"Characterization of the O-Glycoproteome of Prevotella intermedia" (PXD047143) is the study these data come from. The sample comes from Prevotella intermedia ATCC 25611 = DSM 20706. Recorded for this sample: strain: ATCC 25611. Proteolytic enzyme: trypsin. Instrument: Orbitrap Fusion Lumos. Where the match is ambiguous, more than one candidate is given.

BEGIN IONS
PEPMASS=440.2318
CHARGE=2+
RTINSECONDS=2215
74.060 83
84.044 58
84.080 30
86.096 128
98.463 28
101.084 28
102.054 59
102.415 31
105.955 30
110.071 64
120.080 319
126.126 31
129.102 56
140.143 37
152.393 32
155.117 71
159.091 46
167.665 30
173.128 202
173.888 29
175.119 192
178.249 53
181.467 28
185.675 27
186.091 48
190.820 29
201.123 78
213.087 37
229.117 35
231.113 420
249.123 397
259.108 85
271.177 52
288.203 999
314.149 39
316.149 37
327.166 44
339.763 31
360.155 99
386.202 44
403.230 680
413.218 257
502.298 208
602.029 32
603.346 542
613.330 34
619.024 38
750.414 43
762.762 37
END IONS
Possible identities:
- EFTVDLR (99%)
Modified residues: none | Molecular formula: C39H62N10O13 | Calculated monoisotopic mass: 878.4498 Da | Precursor error: -0.8 ppm | Matched intensity: 72% | Precursor neutral mass: 878.449 Da | Stretches of unproven order: none
Ions assigned:
y1 175.119
y2 288.203
y3 403.230
y4 502.298
y5 603.346
y6 750.414
y2-NH3 271.177
y3-NH3 386.202
b2-H2O 259.108
b3-H2O 360.155
a1 102.054
a2 249.123
int. TV-CO 173.128
int. TV 201.123
int. DL 229.117
int. TVD 316.149
Imm-T 74.060
Imm-E-H2O 84.044
Imm-L/I 86.096
Imm-F 120.080